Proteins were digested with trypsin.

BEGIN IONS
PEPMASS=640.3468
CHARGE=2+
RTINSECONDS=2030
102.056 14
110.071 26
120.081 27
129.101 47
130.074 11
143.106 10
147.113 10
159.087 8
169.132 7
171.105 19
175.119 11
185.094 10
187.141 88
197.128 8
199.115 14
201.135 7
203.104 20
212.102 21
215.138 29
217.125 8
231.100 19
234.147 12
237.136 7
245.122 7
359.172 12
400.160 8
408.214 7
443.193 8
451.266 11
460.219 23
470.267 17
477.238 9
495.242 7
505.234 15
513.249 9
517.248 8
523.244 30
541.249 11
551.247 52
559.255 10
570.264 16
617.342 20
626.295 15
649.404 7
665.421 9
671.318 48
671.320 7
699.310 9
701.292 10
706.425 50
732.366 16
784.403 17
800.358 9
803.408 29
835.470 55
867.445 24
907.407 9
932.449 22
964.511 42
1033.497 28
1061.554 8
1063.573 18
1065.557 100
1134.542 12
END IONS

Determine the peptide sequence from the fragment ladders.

Since the precursor at m/z 640.3468 has charge 2+, its neutral mass is 1278.679 Da.

With water plus a proton (19.018) as the starting point, the y ladder from the C-terminus reads:
y1 175.119: +156.101 = R
y3 451.266: +276.147 = perhaps L/I + Y (order unknown)
y5 649.404: +198.138 = perhaps V + V
y6 706.425: +57.021 = G
y7 835.470: +129.045 = E
y8 964.511: +129.041 = E
y9 1065.557: +101.046 = T
What remains between the final y ion and the whole peptide (MH+)? 214.13 = perhaps L/I + T (order unknown)

From these steps alone: [214.13 Da]TEEG[198.138 Da][276.147 Da]R.

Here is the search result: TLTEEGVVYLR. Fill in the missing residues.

TL accounts for the 214.13 gap (calc. 214.132).
VV accounts for the 198.138 gap (calc. 198.137).
YL accounts for the 276.147 gap (calc. 276.147).
Calculated mass 1278.682 Da; observed 1278.679 Da.

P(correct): 99%
Annotated peaks:
immonium E	102.056
y1+	175.119
b2-H2O+	197.128
b2+	215.138
y3+	451.266
y5+	649.404
y6+	706.425
y7+	835.470
y8+	964.511
y9+	1065.557